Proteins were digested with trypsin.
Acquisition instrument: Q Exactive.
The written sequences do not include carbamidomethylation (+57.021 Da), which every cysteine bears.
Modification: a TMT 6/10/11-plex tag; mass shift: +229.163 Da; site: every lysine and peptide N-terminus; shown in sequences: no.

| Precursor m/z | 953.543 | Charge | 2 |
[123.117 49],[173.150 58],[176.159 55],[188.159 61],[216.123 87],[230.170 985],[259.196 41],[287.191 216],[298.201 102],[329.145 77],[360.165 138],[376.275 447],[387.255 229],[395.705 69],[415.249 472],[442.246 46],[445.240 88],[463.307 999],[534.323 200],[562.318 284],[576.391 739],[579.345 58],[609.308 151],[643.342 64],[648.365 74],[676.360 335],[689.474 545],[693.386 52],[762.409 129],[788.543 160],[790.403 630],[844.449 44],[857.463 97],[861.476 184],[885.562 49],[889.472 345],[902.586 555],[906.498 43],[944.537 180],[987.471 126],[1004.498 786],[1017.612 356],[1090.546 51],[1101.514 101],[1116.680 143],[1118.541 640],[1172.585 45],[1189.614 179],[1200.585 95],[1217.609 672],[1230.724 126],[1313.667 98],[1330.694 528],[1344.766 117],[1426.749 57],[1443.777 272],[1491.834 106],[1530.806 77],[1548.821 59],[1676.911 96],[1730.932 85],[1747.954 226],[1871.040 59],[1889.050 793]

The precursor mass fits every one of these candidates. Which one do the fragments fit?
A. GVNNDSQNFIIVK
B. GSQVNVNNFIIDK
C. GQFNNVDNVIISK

C
Counting the matched b and y ions gives 3 for A, 4 for B and 23 for C.

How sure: 99%
Fragment annotation: 230.17: tag ion, 259.20: a1, 287.19: b1, 329.15: int(NVD), 376.28: y1, 387.26: a2, 415.25: b2, 463.31: y2, 534.32: a3, 562.32: b3, 576.39: y3, 648.37: a4, 676.36: b4, 689.47: y4, 762.41: a5, 788.54: y5, 790.40: b5, 861.48: a6, 885.56: y6-NH3, 889.47: b6, 902.59: y6, 944.54: p-H2O(2+), 987.47: b7-NH3, 1004.50: b7, 1017.61: y7, 1090.55: a8, 1101.51: b8-NH3, 1116.68: y8, 1118.54: b8, 1189.61: a9, 1200.59: b9-NH3, 1217.61: b9, 1230.72: y9, 1313.67: b10-NH3, 1330.69: b10, 1344.77: y10, 1426.75: b11-NH3, 1443.78: b11, 1491.83: y11, 1530.81: b12